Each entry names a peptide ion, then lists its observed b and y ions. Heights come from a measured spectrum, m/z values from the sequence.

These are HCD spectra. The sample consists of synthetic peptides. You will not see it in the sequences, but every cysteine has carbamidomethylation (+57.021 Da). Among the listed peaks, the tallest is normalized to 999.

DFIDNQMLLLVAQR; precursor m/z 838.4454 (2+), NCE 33
175.119  286 y1
263.103  639 b2
303.178  218 y2
374.215  999 y3
376.187  151 b3
473.283  638 y4
491.214  69 b4
586.367  699 y5
605.257  81 b5
699.451  699 y6
733.315  110 b6
812.535  739 y7
864.356  96 b7
943.576  800 y8
977.440  52 b8
1071.634  263 y9
1090.524  44 b9
1185.677  283 y10
1203.608  17 b10
1300.704  583 y11
1413.788  75 y12

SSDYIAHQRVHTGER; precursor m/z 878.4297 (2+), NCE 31
175.119  329 y1
290.098  64 b3
387.674  47 b7 2+
453.162  79 b4
560.292  77 y9 2+
566.246  67 b5
599.290  92 y5
698.358  61 y6
733.884  999 y12 2+
791.374  100 b14 2+
791.398  100 y13 2+
1581.740  106 b14

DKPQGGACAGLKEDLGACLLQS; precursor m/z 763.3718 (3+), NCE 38
106.050  478 y1
234.108  999 y2
244.129  360 b2
341.182  56 b3
347.193  105 y3
469.241  205 b4
526.262  119 b5
583.283  69 b6
654.321  244 b7
656.819  118 b13 2+
714.333  587 b14 2+
748.366  137 y7
770.875  244 b15 2+
799.386  370 b16 2+
814.351  208 b8
834.904  482 b17 2+
885.388  286 b9
914.919  162 b18 2+
942.410  248 b10
1055.494  608 b11
1183.589  111 b12
1312.631  66 b13

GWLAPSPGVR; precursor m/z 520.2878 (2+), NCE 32
175.119  25 y1
244.108  719 b2
274.187  3 y2
306.677  105 y6 2+
342.195  9 y7 2+
357.192  353 b3
428.229  25 b4
428.262  43 y4
515.294  36 y5
612.346  999 y6
683.383  450 y7
796.468  301 y8